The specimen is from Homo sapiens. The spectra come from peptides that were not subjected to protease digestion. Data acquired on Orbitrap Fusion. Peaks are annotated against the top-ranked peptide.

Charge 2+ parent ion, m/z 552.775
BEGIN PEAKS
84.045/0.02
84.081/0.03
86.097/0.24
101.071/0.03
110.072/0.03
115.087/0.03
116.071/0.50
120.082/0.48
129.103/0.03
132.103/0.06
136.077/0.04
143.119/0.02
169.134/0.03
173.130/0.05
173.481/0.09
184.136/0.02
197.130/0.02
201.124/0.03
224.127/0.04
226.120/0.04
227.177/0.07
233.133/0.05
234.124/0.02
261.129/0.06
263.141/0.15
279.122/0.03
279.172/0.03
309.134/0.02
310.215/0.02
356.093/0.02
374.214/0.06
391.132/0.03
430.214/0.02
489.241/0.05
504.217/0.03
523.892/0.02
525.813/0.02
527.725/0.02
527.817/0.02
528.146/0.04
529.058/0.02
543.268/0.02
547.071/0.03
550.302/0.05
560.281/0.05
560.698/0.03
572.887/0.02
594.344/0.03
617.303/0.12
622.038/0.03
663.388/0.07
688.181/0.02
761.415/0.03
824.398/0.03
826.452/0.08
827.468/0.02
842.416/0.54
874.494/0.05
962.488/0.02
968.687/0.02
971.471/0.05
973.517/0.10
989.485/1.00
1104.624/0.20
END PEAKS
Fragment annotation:
116.071,y1
263.141,y2
261.129,b2
374.214,b3
489.241,b4
560.281,b5
617.303,b6
842.416,b8
989.485,b9
197.130,b2-CH4SO
310.215,b3-CH4SO
824.398,b8-H2O
971.471,b9-H2O
233.133,a2
226.120,int PQ
227.177,int LL
430.214,int GPQF
84.045,imm. Q-NH3
86.097,imm. L/I
101.071,imm. Q
120.082,imm. F
Rank 1: M[Oxidation]LLDAGPQFP (0.99)
Calculated mass: 1103.5321 Da; Share of listed intensity explained: 68%; Bonds covered: 7 of 9; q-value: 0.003; From protein: Zinc finger protein ZIC 2 (ZIC2, O95409); Residues: 1-10; Observed mass: 1103.535 Da; Residues whose order the peaks leave open: M1-L2, P7-Q8